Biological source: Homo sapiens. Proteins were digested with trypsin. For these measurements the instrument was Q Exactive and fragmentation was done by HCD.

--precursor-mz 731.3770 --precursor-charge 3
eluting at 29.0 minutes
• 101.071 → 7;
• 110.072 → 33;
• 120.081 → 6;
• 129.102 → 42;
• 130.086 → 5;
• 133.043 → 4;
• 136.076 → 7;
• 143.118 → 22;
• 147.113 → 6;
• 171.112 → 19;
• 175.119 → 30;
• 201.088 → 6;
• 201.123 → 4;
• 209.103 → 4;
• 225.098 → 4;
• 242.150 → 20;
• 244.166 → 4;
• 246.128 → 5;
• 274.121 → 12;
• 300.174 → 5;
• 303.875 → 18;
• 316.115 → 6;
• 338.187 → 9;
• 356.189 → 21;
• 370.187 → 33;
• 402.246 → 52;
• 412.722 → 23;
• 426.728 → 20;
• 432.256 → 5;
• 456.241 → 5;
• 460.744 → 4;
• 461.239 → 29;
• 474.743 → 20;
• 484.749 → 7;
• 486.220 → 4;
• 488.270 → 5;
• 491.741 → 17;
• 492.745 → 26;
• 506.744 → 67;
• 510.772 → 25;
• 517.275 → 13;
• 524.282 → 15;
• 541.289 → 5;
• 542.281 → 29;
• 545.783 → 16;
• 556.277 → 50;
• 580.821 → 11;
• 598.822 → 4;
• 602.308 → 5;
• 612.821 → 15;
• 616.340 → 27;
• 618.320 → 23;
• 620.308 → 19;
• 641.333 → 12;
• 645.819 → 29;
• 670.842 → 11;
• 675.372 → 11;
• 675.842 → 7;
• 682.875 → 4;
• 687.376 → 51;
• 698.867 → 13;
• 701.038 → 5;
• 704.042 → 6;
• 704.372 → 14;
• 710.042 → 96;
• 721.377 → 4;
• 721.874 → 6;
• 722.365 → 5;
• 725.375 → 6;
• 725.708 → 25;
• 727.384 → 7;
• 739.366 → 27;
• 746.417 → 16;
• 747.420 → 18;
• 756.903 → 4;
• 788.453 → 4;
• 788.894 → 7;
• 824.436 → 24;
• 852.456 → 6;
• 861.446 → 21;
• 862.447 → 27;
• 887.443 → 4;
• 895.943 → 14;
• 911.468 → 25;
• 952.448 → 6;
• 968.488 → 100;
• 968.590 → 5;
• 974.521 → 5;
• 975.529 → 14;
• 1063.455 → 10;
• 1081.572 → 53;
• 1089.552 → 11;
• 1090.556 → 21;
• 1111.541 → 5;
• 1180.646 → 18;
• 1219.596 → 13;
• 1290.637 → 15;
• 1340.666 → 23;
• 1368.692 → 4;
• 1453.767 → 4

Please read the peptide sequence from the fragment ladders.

For the precursor at m/z 731.3770 in charge state 3+, the neutral mass is 2191.109 Da.

y ions read from the C-terminal end; the starting point is water plus a proton (19.018):
y1 175.119: +156.101 = R
y? 402.246: +227.127 = maybe A + R, or L/I + N, or Q + V; order not shown
y? 517.275: +115.029 = maybe D
y? 616.340: +99.065 = V
y? 687.376: +71.036 = A
y? 824.436: +137.060 = H
y? 911.468: +87.032 = S
y? 968.488: +57.020 = G
y? 1081.572: +113.084 = L/I
y? 1180.646: +99.074 = V
y? 1340.666: +160.020 = C(+57.02)
y? 1453.767: +113.101 = L/I
Delta mass, final y ion to intact peptide (MH+): 738.35 = residues left unassigned

b-ion series, N-terminus onward, starting at 1.007 (a proton):
b? 602.308: +601.301 = residues left unassigned
b? 739.366: +137.058 = H
b? 852.456: +113.090 = L/I
b? 1111.541: +259.085 = maybe C(+57.02) + V, or M + Q; order not shown
b? 1368.692: +257.151 = maybe E + K, or R + T; order not shown

Partial sequence: [601.301 Da]HLC(cam)VLGSHAV[115.029 Da][227.127 Da]R. Leu and Ile weigh the same, so both are written L.

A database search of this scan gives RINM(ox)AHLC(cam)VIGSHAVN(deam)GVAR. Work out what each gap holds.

RINM(ox)A accounts for the 601.301 gap (calc. 601.301).
N(deam) accounts for the 115.029 gap (calc. 115.027).
GVA accounts for the 227.127 gap (calc. 227.127).
Total: 2191.110 Da calculated, 2191.109 Da from the precursor.

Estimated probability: 99%
What each peak is: 110.072 = immonium H, 133.043 = immonium C(cam), 143.118 = internal IG-28, 171.112 = internal IG, 175.119 = y1, 209.103 = internal AH, 225.098 = internal SH, 246.128 = internal LC(cam)-28, 274.121 = internal LC(cam), 370.187 = b6^2, 402.246 = y4, 412.722 = y8^2, 426.728 = b7^2, 456.241 = y9^2, 484.749 = y10^2, 506.744 = b8^2, 517.275 = y5, 541.289 = y11^2, 556.277 = b9^2, 602.308 = b5, 612.821 = b10^2, 616.340 = y6, 641.333 = b11^2, 670.842 = y13^2, 675.372 = b6-64, 675.842 = b12-18^2, 687.376 = y7, 710.042 = parent-64^3, 725.375 = parent-18^3, 725.708 = parent-17^3, 727.384 = y14^2, 739.366 = b6, 788.453 = b7-64, 788.894 = b14^2, 824.436 = y8, 852.456 = b7, 895.943 = b16^2, 911.468 = y9, 968.488 = y10, 1081.572 = y11, 1111.541 = b9, 1180.646 = y12, 1340.666 = y13, 1368.692 = b12, 1453.767 = y14